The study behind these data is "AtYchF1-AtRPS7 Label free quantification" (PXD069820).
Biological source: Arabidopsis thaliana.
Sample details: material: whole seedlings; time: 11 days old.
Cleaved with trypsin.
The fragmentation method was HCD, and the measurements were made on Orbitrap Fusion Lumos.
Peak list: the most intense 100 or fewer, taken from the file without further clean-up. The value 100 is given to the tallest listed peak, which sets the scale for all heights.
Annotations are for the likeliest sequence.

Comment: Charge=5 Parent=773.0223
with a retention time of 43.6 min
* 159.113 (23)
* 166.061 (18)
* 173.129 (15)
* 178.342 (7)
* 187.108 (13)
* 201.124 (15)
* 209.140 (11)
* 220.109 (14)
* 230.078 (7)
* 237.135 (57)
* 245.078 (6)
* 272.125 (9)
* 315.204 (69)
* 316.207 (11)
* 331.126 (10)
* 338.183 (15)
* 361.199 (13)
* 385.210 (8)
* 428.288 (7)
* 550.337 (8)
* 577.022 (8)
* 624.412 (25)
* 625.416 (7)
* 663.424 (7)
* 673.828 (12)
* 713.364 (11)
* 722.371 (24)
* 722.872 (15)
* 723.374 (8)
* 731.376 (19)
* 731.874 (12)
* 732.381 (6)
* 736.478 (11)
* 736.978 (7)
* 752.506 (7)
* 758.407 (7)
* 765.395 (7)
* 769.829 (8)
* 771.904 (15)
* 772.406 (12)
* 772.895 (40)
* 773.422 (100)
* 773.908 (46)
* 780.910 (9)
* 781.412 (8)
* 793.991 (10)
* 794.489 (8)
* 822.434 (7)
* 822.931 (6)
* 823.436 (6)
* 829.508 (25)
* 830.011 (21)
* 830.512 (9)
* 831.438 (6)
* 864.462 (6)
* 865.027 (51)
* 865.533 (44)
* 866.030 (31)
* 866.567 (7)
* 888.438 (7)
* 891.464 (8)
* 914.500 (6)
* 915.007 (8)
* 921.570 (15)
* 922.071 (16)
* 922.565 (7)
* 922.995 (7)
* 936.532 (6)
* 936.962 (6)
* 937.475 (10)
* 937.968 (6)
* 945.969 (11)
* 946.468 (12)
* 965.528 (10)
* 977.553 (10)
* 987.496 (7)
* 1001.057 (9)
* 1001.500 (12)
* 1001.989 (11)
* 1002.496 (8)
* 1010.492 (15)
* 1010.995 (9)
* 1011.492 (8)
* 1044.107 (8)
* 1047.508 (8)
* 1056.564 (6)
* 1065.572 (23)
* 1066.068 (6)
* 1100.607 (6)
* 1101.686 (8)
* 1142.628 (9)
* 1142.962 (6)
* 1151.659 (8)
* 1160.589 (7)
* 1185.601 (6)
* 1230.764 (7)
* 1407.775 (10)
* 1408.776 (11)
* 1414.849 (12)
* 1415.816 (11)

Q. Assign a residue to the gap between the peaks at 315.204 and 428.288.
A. gap=113.084; residue=leucine or isoleucine (L/I); residue mass=113.084

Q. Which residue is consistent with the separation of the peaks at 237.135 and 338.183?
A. A gap of 101.048 fits threonine (T), residue mass 101.048.

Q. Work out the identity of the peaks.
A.
y3	315.204
b2	237.135
y16^2	865.027
y16^2 isotope	865.533
y16^2 2nd isotope	866.030
y6	624.412
y15^2	829.508
b13-18^2	722.371
y15^2 isotope	830.011
b13^2	731.376
y17^2 isotope	922.071
b13-18^2 isotope	722.872
b18^2	1010.492
y2-17	201.124
b3	338.183
y17^2	921.570
b13^2 isotope	731.874
b17^2 isotope	946.468
y13^2	736.478
a2	209.140
b17^2	945.969
y3 isotope	316.207
b18-17^2	1001.989
y14^2	793.991
TND internal	331.126
b14^2	780.910
b18^2 isotope	1010.995
y15^2 2nd isotope	830.512
b5	550.337
b18-17^2 isotope	1002.496
y16^3	577.022
EIAA internal	385.210
b13-18^2 2nd isotope	723.374
y14^2 isotope	794.489
b14^2 isotope	781.412
b18^2 2nd isotope	1011.492
y7	752.506
y6 isotope	625.416
ND internal	230.078
y4	428.288
b15-18^2	822.434
y11	1230.764
b6	663.424
y13^2 isotope	736.978
b17-18^2	936.962
b15-18^2 isotope	822.931
DE internal	245.078
b13^2 2nd isotope	732.381
b15-18^2 2nd isotope	823.436
b15^2	831.438

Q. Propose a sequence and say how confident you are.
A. VHTVLISTQHDETVTNDEIAADLKEHVIKPVIPAK 0.99

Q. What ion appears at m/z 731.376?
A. Assignment for m/z 731.376: b13^2, i.e. the first 13 residues (VHTVLISTQHDET), charge 2+.

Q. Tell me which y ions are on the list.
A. y3, y4, y6, y7, y11, y13, y14, y15, y16 and y17.

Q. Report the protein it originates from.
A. S-adenosylmethionine synthase 3 (METK3, Q9SJL8), residues 188 to 222.